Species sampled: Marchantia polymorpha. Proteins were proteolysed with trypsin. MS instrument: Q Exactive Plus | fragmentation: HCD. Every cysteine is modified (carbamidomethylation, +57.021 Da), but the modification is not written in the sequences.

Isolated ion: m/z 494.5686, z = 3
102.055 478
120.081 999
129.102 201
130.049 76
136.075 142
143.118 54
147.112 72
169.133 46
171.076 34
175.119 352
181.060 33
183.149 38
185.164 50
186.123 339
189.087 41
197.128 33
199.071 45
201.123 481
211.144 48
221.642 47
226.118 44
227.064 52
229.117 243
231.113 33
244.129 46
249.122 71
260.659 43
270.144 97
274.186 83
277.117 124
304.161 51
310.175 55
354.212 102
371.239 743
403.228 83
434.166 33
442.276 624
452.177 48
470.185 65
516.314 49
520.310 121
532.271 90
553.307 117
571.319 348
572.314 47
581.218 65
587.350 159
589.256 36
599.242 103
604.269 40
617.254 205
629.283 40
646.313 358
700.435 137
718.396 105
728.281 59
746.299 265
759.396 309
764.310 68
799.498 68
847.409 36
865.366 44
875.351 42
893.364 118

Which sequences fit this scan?
  EDDKFEFEAPVR [0.99]

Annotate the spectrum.
102.06 is a(1) | 120.08 is imm. F | 169.13 is internal-PV-CO | 175.12 is y(1) | 186.12 is y(3)(2+) | 197.13 is internal-PV | 221.64 is y(4)(2+) | 227.06 is b(2)-H2O | 244.13 is internal-DK | 249.12 is internal-FE-CO | 274.19 is y(2) | 277.12 is internal-FE | 354.21 is y(3)-NH3 | 371.24 is y(3) | 442.28 is y(4) | 470.19 is b(4)-H2O | 553.31 is y(5)-H2O | 571.32 is y(5) | 617.25 is b(5)-H2O | 746.30 is b(6)-H2O | 764.31 is b(6) | 893.36 is b(7)-H2O

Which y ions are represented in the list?
y1, y2, y3, y4 and y5.

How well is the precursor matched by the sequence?
Calculated m/z: 494.5684; error: +0.4 ppm.

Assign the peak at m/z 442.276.
The signal at m/z 442.276 corresponds to y(4), namely the last 4 residues (APVR), charge 1+.

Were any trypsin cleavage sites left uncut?
No cut occurred after K4, so the count is 1.